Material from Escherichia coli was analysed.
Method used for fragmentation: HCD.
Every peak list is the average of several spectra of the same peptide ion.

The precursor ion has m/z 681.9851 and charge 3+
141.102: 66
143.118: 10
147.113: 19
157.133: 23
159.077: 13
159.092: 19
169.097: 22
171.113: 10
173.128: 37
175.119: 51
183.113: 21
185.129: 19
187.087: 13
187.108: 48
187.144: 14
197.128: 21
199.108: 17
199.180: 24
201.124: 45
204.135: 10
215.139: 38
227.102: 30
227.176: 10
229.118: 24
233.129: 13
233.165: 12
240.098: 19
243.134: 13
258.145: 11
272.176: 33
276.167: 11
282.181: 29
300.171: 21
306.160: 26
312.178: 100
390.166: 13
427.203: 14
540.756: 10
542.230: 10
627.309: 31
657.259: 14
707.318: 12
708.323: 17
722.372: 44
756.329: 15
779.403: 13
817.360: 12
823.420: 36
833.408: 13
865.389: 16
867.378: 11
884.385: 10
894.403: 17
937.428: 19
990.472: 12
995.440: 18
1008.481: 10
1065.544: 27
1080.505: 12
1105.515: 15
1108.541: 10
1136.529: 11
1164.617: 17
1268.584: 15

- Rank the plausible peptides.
  1. IWPEYSPSSLQVDDN(deam)HR: 99%

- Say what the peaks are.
  y1 175.119, y2 312.178, y3 427.203, y4 542.230, y5 657.259, y6 756.329, y7 884.385, y11 1268.584, b2 300.171, a2 272.176, int PEY 390.166, imm(W) 159.092

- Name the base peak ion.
  m/z 312.178 corresponds to y2, i.e. the last 2 residues (HR), charge 1+.

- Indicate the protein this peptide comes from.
  PanD regulatory factor (panZ, P37613), residues 22 to 38.

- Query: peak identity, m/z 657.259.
  m/z 657.259 is identified as y5, representing the last 5 residues (DDNHR), charge 1+.